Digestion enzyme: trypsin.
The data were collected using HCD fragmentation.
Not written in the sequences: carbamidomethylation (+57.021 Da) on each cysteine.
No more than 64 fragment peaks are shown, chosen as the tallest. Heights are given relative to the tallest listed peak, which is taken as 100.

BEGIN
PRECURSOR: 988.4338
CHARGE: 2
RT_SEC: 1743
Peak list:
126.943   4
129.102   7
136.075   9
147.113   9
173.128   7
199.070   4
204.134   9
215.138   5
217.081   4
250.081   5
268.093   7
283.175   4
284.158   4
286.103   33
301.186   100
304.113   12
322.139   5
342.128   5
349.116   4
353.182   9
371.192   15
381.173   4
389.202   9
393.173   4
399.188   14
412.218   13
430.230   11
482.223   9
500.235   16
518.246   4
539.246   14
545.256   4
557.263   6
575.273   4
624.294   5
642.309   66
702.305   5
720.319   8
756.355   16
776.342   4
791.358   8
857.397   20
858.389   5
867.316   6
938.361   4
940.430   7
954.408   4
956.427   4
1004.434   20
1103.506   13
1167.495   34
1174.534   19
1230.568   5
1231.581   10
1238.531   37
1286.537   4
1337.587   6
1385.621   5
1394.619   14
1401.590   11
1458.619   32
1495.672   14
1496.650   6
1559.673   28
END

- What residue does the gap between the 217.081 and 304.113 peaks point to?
  It works out to 87.032, which fits serine (S) (residue mass 87.032).

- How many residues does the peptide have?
  Residue count: 18.

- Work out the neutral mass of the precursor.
  1974.853 Da, where the mass equals 2 times (m/z − 1.00728).

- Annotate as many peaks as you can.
  147.113 [y1]; 204.134 [y2]; 301.186 [y3]; 430.230 [y4]; 545.256 [y5]; 642.309 [y6]; 756.355 [y7]; 857.397 [y8]; 1004.434 [y9]; 1167.495 [y10]; 1238.531 [y11]; 1401.590 [y12]; 1458.619 [y13]; 1559.673 [y14]; 217.081 [b2]; 304.113 [b3]; 518.246 [b5]; 575.273 [b6]; 129.102 [y1-H2O]; 283.175 [y3-H2O]; 284.158 [y3-NH3]; 412.218 [y4-H2O]; 624.294 [y6-H2O]; 940.430 [y9-CH4SO]; 1103.506 [y10-CH4SO]; 1174.534 [y11-CH4SO]; 1394.619 [y13-CH4SO]; 1495.672 [y14-CH4SO]; 199.070 [b2-H2O]; 286.103 [b3-H2O]; 399.188 [b4-H2O]; 500.235 [b5-H2O]; 557.263 [b6-H2O]; 720.319 [b7-H2O]; 791.358 [b8-H2O]; 954.408 [b9-H2O]; 956.427 [parent-CH4SO²⁺]; 215.138 [internal-IT]; 322.139 [internal-TGY]; 342.128 [internal-PDE]; 389.202 [internal-SSIT]; 393.173 [internal-TGYA]; 136.075 [Imm-Y]

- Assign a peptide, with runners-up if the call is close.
  ESSITGYAYM(ox)TNPDEPGK
Confidence: 0.99
Lower-ranked matches: none in contention

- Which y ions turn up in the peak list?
  y1, y2, y3, y4, y5, y6, y7, y8, y9, y10, y11, y12, y13 and y14.